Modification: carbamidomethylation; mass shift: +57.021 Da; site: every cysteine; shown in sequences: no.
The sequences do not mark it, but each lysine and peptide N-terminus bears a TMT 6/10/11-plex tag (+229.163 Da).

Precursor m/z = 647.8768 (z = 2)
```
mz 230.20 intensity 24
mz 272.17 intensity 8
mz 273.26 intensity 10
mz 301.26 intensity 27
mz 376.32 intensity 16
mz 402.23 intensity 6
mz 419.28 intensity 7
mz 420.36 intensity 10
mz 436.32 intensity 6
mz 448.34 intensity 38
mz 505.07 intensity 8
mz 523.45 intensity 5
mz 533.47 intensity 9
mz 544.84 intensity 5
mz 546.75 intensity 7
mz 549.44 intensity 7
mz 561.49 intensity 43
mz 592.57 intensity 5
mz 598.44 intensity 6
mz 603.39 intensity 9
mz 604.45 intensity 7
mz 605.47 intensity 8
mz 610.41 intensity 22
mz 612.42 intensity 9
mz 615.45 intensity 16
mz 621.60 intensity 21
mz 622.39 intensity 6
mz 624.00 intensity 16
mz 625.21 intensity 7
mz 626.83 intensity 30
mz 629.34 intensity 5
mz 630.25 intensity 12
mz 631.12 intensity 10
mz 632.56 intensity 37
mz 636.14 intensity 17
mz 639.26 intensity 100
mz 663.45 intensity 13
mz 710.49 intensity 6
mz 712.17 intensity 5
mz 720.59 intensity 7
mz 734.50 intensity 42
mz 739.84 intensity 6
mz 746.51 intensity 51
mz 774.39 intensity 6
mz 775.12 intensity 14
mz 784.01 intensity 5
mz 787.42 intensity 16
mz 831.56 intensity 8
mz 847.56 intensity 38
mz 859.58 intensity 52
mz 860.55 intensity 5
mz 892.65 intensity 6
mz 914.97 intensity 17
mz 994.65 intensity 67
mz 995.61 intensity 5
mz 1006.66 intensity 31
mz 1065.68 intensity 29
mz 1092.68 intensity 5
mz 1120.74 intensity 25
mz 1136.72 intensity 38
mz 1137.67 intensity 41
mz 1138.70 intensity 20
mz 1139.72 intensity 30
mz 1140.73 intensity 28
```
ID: AFIANLFNR [high, 99%]
Chemical formula: C58[13C]4H96N15[15N]O14 | Calculated mass: 1293.7396 Da | From protein: Plastin-2 (LCP1, P13796) | Position in protein: 365-373 | Species: Homo sapiens | Precursor neutral mass: 1293.739 Da | Order taken from the database: none
Annotated peaks: y2-NH3 (272.17) | a1 (273.26) | b1 (301.26) | y3-NH3 (419.28) | a2 (420.36) | y3 (436.32) | b2 (448.34) | a3 (533.47) | y4 (549.44) | b3 (561.49) | b4 (632.56) | precursor-H2O++ (639.26) | y5 (663.45) | y6 (734.50) | b5 (746.51) | a6 (831.56) | y7 (847.56) | b6 (859.58) | b6 iso1 (860.55) | y8 (994.65) | y8 iso1 (995.61) | b7 (1006.66) | a8 (1092.68) | b8 (1120.74)

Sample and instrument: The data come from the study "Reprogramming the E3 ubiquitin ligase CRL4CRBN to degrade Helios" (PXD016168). Taxonomy: Homo sapiens. Sample conditions: run type: fraction series; strain: Jurkat; material: cells; health: T-cell acute lymphoblastic leukemia cell line; time: 4 hours; tmt channels: vehicle (DMSO) x3, ALV1 1 µM, ALV2 1 µM; fraction: 12. The protease used was trypsin. Acquired on Orbitrap Fusion Lumos with CID. The fragment scans are low resolution (about ±0.5 m/z).